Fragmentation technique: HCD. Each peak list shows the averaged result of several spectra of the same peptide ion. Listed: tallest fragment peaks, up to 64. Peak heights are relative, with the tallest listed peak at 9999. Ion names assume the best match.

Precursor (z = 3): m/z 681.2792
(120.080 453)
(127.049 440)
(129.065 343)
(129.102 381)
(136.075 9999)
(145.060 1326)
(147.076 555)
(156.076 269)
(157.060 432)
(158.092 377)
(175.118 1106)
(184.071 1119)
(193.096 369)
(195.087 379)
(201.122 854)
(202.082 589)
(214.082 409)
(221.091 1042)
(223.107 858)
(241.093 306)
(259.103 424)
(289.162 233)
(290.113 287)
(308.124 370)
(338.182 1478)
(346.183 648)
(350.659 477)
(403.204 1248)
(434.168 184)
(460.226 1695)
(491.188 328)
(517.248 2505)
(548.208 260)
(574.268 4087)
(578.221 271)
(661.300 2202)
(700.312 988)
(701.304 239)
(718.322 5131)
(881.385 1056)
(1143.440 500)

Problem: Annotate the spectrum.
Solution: 175.118: y1 +R, 289.162: y3 +GG, 346.183: y4 +G, 403.204: y5 +G, 460.226: y6 +G, 517.248: y7 +G, 574.268: y8 +G, 661.300: y9 +S, 718.322: y10 +G, 881.385: y11 +Y, 221.091: b2 +YG, 308.124: b3 +S, 158.092: y1-NH3, 700.312: y10-H2O, 350.659: y10-H2O++, 290.113: b3-H2O, 491.188: b6-H2O, 578.221: b7-H2O, 1143.440: b14-H2O, 193.096: a2, 127.049: int(GS-H2O), 145.060: int(GS), 184.071: int(GSG-H2O), 202.082: int(GSG), 259.103: int(GSGG), 136.075: imm. Y, 701.304: y10-H2O M+1

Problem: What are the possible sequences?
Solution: YGSGGSSYGSGGGSYGSGGGGGGGR
How sure: 99%

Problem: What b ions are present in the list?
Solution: b2 and b3.